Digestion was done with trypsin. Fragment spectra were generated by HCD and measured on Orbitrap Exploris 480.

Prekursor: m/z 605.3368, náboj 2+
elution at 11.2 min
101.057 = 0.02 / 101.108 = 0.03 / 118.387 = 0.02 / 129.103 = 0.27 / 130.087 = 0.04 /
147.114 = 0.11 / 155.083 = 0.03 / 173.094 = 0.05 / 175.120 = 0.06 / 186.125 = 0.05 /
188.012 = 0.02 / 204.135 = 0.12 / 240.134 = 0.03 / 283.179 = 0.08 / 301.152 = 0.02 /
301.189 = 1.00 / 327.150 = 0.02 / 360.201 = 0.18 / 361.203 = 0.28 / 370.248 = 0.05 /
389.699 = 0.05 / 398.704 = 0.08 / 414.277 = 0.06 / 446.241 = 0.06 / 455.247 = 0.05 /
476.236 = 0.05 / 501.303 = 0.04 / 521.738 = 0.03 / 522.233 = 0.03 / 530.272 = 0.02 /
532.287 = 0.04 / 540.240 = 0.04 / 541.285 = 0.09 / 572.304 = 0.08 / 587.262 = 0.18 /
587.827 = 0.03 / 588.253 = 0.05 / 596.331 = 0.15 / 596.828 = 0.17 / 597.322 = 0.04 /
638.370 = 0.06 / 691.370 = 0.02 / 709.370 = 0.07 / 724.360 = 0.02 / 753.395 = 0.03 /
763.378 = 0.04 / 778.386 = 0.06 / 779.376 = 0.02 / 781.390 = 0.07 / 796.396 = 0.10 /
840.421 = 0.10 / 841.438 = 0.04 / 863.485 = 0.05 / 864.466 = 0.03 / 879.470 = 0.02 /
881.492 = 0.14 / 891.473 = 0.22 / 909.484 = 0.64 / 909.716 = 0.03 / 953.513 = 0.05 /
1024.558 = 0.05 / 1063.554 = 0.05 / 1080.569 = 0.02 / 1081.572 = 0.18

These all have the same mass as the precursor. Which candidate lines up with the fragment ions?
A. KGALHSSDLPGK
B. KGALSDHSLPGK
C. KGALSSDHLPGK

B
For the b and y ions, the match counts are 17 for A, 22 for B and 18 for C.

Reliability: 0.99
Assignments:
mz,ion
101.108,a1
129.103,y1-H2O
130.087,y1-NH3
147.114,y1
155.083,internal PG
186.125,b2
204.135,y2
240.134,b3-NH3
283.179,y3-H2O
301.189,y3
370.248,b4
389.699,b8-H2O^2
398.704,b8^2
414.277,y4
446.241,b9-H2O^2
455.247,b9^2
501.303,y5
532.287,b11^2
541.285,y11^2
572.304,b6
596.331,precursor-H2O^2
596.828,precursor-NH3^2
638.370,y6
691.370,b7-H2O
709.370,b7
753.395,y7
778.386,b8-H2O
779.376,b8-NH3
796.396,b8
840.421,y8
881.492,a9
891.473,b9-H2O
909.484,b9
953.513,y9
1024.558,y10
1063.554,b11
1081.572,y11